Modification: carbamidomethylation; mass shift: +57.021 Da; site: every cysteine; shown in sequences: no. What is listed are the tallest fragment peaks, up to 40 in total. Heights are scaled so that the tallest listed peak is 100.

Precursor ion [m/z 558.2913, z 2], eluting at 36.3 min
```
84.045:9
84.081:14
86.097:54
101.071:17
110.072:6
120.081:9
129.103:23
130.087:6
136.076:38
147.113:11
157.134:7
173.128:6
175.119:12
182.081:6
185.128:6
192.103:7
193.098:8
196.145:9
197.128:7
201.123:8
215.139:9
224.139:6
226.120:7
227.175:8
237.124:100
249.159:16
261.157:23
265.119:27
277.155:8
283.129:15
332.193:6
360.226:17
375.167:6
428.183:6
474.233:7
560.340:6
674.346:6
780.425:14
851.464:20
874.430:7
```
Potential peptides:
* QLEAELGAER 50%
* QLEAALEEGR 5%
More than one peptide fits the precursor and some of the fragments.
Observed mass: 1114.568 Da
Marked peaks (top candidate): 86.097 = imm. L/I | 101.071 = a1+ | 175.119 = y1+ | 84.045 = imm. E-H2O | 874.430 = y8+ | 674.346 = y6+ | 224.139 = b2-H2O+

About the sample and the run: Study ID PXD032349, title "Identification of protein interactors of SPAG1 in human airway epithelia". Species sampled: Homo sapiens. The proteins underwent trypsin digestion. Recorded with HCD fragmentation (instrument: Q Exactive HF).